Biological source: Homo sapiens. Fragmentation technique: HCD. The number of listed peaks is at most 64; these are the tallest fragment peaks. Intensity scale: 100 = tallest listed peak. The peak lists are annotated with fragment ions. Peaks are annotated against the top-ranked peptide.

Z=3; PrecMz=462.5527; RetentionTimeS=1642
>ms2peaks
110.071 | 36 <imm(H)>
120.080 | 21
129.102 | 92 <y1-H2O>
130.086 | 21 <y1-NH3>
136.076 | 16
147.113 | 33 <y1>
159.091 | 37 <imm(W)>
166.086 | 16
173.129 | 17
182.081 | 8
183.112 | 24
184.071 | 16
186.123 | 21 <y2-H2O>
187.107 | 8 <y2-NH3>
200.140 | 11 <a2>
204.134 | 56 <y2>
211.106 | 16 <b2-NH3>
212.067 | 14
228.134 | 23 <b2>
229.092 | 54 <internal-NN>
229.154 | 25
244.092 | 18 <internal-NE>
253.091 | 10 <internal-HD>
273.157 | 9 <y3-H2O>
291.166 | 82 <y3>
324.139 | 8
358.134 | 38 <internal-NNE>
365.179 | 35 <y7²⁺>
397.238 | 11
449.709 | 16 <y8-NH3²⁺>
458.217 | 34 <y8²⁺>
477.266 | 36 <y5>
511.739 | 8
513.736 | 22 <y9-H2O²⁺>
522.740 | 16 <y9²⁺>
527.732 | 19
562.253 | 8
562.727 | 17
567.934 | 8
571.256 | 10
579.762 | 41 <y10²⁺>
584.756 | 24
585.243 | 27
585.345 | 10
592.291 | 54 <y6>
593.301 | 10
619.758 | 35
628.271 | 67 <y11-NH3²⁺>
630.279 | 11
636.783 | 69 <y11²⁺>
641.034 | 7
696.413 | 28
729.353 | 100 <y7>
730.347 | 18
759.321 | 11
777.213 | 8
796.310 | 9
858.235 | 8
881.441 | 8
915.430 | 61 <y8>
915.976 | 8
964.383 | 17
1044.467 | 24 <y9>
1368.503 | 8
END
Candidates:
1. INNEWHDSVSGK (confidence 99%)
Molecular formula: C59H88N18O21
Monoisotopic mass: 1384.6371 Da
Precursor mass error: -0.6 ppm
Matched intensity: 70%
Precursor neutral mass: 1384.636 Da
Order taken from the database: S8-V9